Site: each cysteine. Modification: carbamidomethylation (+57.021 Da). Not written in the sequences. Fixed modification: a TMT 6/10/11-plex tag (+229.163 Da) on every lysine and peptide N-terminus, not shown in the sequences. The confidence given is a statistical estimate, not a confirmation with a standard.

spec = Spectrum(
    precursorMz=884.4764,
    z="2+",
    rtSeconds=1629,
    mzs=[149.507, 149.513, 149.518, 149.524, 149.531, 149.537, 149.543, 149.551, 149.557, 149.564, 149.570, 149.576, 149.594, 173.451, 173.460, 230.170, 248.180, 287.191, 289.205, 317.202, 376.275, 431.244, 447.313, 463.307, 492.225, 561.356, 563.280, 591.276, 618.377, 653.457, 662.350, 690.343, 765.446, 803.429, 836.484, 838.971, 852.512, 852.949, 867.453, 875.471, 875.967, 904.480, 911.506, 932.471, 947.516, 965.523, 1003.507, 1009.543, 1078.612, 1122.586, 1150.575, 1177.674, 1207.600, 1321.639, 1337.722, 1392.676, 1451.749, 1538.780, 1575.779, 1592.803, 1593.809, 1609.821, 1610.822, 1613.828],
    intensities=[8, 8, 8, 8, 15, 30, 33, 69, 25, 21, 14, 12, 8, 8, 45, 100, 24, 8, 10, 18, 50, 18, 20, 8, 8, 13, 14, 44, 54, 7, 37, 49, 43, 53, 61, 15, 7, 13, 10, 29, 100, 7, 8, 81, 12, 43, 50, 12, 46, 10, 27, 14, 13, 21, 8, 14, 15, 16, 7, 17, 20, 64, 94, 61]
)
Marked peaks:
376.28 y1 +K
447.31 y2 +A
561.36 y3 +N
618.38 y4 +G
765.45 y5 +F
836.48 y6 +A
965.52 y7 +E
1078.61 y8 +L
1177.67 y9 +V
1451.75 y11 +NC
317.20 b1 +S
431.24 b2 +N
591.28 b3 +C
690.34 b4 +V
803.43 b5 +L
932.47 b6 +E
1003.51 b7 +A
1150.58 b8 +F
1207.60 b9 +G
1321.64 b10 +N
1392.68 b11 +A
947.52 y7-H2O
289.21 a1
563.28 a3
662.35 a4
904.48 a6
1122.59 a8
875.47 precursor-H2O^2+
875.97 precursor-NH3^2+
230.17 tag ion
Best candidate: SNCVLEAFGNAK
Probability correct: 99%
Modified residues: only the fixed ones
Molecular formula: C71[13C]8H128N18[15N]2O23S
Mass error: -0.5 ppm
Matched intensity: 60%
Backbone bonds with an ion: 11 of 11
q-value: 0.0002
Taxon: Homo sapiens
Measured neutral mass: 1766.938 Da

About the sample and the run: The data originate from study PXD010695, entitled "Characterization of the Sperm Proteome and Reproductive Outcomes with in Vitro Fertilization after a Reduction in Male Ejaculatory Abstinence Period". Source species: Homo sapiens. Proteins were digested with trypsin. Fragmentation was carried out by HCD, with Orbitrap Fusion as the instrument.